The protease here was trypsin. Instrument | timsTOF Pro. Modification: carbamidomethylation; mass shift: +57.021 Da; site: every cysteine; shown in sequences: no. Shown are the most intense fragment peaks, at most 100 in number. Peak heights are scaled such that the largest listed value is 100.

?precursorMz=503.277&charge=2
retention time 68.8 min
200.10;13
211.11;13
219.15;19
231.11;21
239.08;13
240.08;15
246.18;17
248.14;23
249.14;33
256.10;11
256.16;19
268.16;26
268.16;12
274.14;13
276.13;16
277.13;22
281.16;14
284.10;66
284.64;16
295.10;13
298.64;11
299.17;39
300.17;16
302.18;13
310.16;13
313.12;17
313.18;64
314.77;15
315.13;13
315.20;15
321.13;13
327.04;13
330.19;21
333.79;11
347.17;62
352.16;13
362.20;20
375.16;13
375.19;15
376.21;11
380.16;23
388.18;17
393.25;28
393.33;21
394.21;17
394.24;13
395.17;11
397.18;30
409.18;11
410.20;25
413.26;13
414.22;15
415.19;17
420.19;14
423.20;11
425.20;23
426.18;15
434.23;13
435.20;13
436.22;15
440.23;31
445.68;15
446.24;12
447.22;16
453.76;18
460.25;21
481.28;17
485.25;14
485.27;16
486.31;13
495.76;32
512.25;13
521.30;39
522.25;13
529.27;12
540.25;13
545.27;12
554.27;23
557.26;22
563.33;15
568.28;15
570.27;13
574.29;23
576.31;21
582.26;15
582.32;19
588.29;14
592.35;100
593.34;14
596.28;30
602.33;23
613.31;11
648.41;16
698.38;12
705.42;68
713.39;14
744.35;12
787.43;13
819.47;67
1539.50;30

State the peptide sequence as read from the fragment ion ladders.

For precursor m/z 503.277 and charge 2+: neutral mass 1004.539 Da.

y-ion series, C-terminus onward, starting at 19.018 (water plus a proton):
y2 246.18: +227.16 = maybe K + V; order not shown
y3 393.25: +147.07 = F
y4 521.30: +128.05 = Q
y5 592.35: +71.05 = A
y6 705.42: +113.07 = L/I
y7 819.47: +114.05 = N
Between the last y ion and the whole peptide (MH+): 186.08 = W

b series, read from the N-terminus, starting from a proton (1.007):
b(n) 414.22: +413.21 = an unresolved gap
b(n) 485.25: +71.03 = A
b(n) 613.31: +128.06 = Q
From the last b ion up to MH+ less water: 374.23 = an unresolved gap

The steps fix WNLAQF[gap 227.16], where a mass stands for residues that they leave open. Each L may be isoleucine.

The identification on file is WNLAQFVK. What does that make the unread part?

VK weighs 227.163, for the gap of 227.16.
Its calculated mass is 1004.544 Da, and the precursor gives 1004.539.

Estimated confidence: 0.99
Fragment matches:
246.18 → y2
284.10 → b2-NH3
299.17 → int. NLA
313.18 → int. LAQ
347.17 → int. AQF
393.25 → y3
397.18 → b3-NH3
414.22 → b3
446.24 → int. AQFV
460.25 → int. LAQF
485.25 → b4
521.30 → y4
592.35 → y5
596.28 → b5-NH3
613.31 → b5
705.42 → y6
819.47 → y7